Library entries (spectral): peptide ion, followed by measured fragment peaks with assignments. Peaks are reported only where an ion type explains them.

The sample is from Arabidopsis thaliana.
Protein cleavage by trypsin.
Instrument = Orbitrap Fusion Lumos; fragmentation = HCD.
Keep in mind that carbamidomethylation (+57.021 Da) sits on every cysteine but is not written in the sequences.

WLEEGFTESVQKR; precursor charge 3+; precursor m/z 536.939
159.0909 = 35 = imm(W)
175.1181 = 25 = y1
272.1747 = 40 = a2
300.1697 = 9 = b2
303.2122 = 5 = y2
309.1899 = 5 = y5++
411.2011 = 5 = b3-H2O
424.2325 = 10 = y7++
431.2675 = 12 = y3
497.7681 = 7 = y8++
526.2786 = 25 = y9++
530.3389 = 9 = y4
531.2614 = 13 = prec-NH3+++
581.7952 = 15 = y10-H2O++
590.8005 = 25 = y10++
617.3716 = 29 = y5
646.3154 = 100 = y11-H2O++
655.3209 = 36 = y11++
711.8642 = 29 = y12++
746.4138 = 22 = y6
847.4612 = 31 = y7
994.5265 = 4 = y8
1051.5485 = 15 = y9
1180.5939 = 6 = y10
Match probability: 0.99

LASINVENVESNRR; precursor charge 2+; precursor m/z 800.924
157.1338 = 18 = a2
175.1192 = 59 = y1
185.1290 = 46 = b2
254.1509 = 35 = b3-H2O
272.1614 = 51 = b3
315.1690 = 23 = int SIN
343.1610 = 18 = int NVE
367.2359 = 12 = b4-H2O
437.7297 = 29 = y7++
515.2678 = 21 = y4-NH3
532.2968 = 28 = y4
600.2959 = 14 = y10-NH3++
608.8072 = 14 = y10++
644.3122 = 35 = y5-NH3
665.3495 = 18 = y11++
708.8661 = 36 = y12++
744.3852 = 26 = y13++
791.9166 = 59 = prec-H2O++
792.4142 = 100 = prec-NH3++
857.4247 = 33 = y7-NH3
874.4503 = 20 = y7
986.4687 = 66 = y8-NH3
1003.4917 = 19 = y8
1085.5404 = 42 = y9-NH3
1199.5804 = 54 = y10-NH3
1216.6102 = 19 = y10
1399.7078 = 16 = y12-NH3
1426.7222 = 13 = b13
1427.7269 = 13 = b13 isotope
Match probability: 0.99

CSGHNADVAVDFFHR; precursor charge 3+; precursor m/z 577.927
143.1176 = 10 = int VA-CO
171.1125 = 7 = int VA
175.1185 = 22 = y1
187.1073 = 4 = int DV-CO
215.1022 = 5 = int DV
278.6017 = 3 = b5++
286.1392 = 7 = int ADV
295.1511 = 4 = y2-NH3
303.6609 = 12 = y4++
312.1779 = 14 = y2
314.1188 = 3 = b6++
361.1744 = 10 = y5++
362.6276 = 4 = b7-H2O++
363.1224 = 4 = b7-NH3++
371.6321 = 44 = b7++
410.7085 = 10 = y6++
414.1568 = 4 = a4
421.1664 = 20 = b8++
442.1514 = 6 = b4
446.2253 = 6 = y7++
456.6838 = 8 = b9++
459.2462 = 27 = y3
556.1923 = 6 = b5
606.3148 = 46 = y4
610.2025 = 4 = b6-NH3
627.2319 = 8 = b6
705.3430 = 3 = y12-H2O++
721.3423 = 100 = y5
724.2497 = 4 = b7-H2O
725.2341 = 11 = b7-NH3
742.2584 = 56 = b7
820.4110 = 47 = y6
824.3070 = 8 = b8-NH3
841.3268 = 35 = b8
891.4480 = 29 = y7
894.3445 = 4 = b9-H2O
990.5111 = 5 = y8
1105.5408 = 3 = y9
1126.4584 = 4 = b11
Match probability: 0.99